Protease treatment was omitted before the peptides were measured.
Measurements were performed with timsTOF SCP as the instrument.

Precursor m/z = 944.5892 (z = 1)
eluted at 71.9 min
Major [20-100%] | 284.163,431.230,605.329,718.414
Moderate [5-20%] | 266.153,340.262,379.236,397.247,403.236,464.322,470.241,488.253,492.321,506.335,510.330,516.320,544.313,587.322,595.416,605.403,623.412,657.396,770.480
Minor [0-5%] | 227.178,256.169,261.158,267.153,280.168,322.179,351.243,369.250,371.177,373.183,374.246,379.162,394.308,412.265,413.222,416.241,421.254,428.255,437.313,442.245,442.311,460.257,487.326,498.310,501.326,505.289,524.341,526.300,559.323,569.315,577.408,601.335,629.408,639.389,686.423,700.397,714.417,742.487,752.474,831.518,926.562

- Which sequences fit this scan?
  ILLPSVFGV
Reliability: near certain

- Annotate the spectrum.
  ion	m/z
b2	227.178
PSV-H2O internal	266.153
PSV-H2O internal 13C	267.153
PSV internal	284.163
y3	322.179
b3	340.262
LPSV internal	397.247
y4-H2O	403.236
y4	421.254
PSVF internal	431.230
b4	437.313
PSVFG internal	488.253
b5-H2O	506.335
b5	524.341
y6-H2O	587.322
a6	595.416
y6	605.329
b6-H2O	605.403
b6	623.412
y7-H2O	700.397
y7	718.414
a7	742.487
b7-H2O	752.474
b7	770.480
y8	831.518
p-H2O	926.562

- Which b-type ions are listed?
  b2, b3, b4, b5, b6 and b7.

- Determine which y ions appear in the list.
  y3, y4, y6, y7 and y8.